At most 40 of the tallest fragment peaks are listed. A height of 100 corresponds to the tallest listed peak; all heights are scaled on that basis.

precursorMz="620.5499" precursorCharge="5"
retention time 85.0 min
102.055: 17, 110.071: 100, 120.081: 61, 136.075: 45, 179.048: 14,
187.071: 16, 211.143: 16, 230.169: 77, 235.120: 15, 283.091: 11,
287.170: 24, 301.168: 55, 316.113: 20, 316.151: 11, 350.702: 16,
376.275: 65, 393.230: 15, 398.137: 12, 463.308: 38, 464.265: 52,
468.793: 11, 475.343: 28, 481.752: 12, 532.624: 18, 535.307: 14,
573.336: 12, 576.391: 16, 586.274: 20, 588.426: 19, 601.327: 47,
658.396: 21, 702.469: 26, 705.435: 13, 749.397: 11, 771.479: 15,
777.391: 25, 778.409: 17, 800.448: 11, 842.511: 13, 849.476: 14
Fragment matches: 376.275 is y1 +K[TMT6plex], 475.343 is y2 +V, 588.426 is y3 +L, 702.469 is y4 +N, 468.793 is y6^2 +PH, 800.448 is y16^3, 393.230 is b1 +[TMT6plex]-Y, 464.265 is b2 +A, 601.327 is b3 +H, 301.168 is b3^2, 350.702 is b4^2 +V, 481.752 is b6^2 +FD, 532.624 is b9^3 +EFK[TMT6plex], 573.336 is a3, 211.143 is internal-PL, 235.120 is internal-PH, 749.397 is internal-DEFK[TMT6plex], 102.055 is Imm-E, 110.071 is Imm-H, 120.081 is Imm-F, 136.075 is Imm-Y, 230.169 is tag ion
Peptide call: [TMT6plex]-YAHVFDEFK[TMT6plex]PLVEEPHNLVK[TMT6plex] (confidence 99%)
Modifications: a TMT 6/10/11-plex tag on the N-terminus, a TMT 6/10/11-plex tag on K9 and a TMT 6/10/11-plex tag on K20
Mass error: -2.5 ppm
Bond coverage: 11 of 19
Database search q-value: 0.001
Protein: Albumin (ALB, P49064)
Termini: one end was not made by the enzyme
Order taken from the database: F5-D6, E7-K9, P10-E14, P15-H16

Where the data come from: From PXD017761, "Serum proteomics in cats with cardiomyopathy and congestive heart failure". The material is from Felis catus. Sample conditions: material: serum. Proteolysis: trypsin. The spectra were recorded on Q Exactive.